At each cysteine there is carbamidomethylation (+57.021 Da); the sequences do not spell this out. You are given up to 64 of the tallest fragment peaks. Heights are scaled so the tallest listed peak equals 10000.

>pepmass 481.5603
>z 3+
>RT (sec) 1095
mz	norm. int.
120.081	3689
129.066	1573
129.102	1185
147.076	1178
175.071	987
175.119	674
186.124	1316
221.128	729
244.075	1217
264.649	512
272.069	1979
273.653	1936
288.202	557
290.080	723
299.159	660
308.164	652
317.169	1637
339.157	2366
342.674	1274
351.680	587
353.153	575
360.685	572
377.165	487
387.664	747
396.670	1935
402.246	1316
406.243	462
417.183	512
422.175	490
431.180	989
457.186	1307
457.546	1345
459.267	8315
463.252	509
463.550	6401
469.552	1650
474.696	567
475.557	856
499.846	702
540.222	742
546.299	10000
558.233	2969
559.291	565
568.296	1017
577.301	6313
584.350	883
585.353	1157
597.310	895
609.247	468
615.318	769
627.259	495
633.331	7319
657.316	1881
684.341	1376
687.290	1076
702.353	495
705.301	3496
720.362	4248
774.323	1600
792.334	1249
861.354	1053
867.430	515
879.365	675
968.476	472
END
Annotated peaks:
546.299,y5
459.267,y4
633.331,y6
577.301,y11(2+)
720.362,y7
120.081,imm(F)
705.301,b6-18
558.233,b5-18
272.069,b2-18
273.653,y5(2+)
396.670,b7-18(2+)
657.316,y12(2+)
317.169,y6(2+)
186.124,int GK
402.246,y3
457.186,b4-18
792.334,b7-18
147.076,int SS-28
568.296,y11-18(2+)
175.071,int SS
475.557,prec-18(3+)
615.318,y6-18
290.080,b2
879.365,b8-18
175.119,y1
308.164,y6-18(2+)
351.680,y7-18(2+)
353.153,b6-18(2+)
360.685,y7(2+)
288.202,y2
867.430,y8
264.649,y5-18(2+)
702.353,y7-18
968.476,y9
Likeliest peptide: ECGKTFSSSGNLR
Chance of being right: 99%
Formula: C58H95N19O22S | Precursor mass error: -2.0 ppm

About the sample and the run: Sample details: run type: standard. MS/MS fragmentation: HCD. The sample consists of synthetic peptides.